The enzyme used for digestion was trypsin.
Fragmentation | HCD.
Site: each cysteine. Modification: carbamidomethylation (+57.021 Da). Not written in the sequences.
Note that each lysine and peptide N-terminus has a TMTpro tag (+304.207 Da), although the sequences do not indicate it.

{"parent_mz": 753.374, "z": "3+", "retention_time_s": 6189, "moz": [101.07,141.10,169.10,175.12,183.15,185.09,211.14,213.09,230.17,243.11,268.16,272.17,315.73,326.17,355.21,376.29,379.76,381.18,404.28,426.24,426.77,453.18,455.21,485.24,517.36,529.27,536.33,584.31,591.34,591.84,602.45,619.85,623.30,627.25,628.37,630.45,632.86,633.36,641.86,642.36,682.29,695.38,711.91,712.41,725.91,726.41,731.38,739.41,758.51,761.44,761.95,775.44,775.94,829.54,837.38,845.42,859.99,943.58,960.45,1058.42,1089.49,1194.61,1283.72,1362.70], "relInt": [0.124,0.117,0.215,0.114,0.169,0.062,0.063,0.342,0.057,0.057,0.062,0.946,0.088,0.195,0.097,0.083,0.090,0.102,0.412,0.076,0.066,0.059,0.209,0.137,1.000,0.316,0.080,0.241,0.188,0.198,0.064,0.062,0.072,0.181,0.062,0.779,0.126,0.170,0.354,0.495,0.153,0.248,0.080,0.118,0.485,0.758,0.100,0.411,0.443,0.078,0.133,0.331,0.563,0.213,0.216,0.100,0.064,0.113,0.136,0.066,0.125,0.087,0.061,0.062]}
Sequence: VLIQANQEDNFGTAT(ph)PR
Posterior probability: 99%
Formula: C88[13C]7H154N25[15N]2O34P; Monoisotopic mass: 2257.1065 Da; Intensity explained: 40%; Bond coverage: 11 of 16; Measured neutral mass: 2257.100 Da; Residues the ladder does not order: Q7-E8, D9-F11, G12-A14
Explained peaks:
175.12,y1+
272.17,y2+
453.18,y3+
682.29,y6+
1058.42,y9+
404.28,b1+
517.36,b2+
630.45,b3+
758.51,b4+
829.54,b5+
943.58,b6+
355.21,y3-H3PO4+
426.24,y4-H3PO4+
584.31,y6-H3PO4+
731.38,y7-H3PO4+
845.42,y8-H3PO4+
960.45,y9-H3PO4+
1089.49,y10-H3PO4+
376.29,a1+
602.45,a3+
101.07,imm Q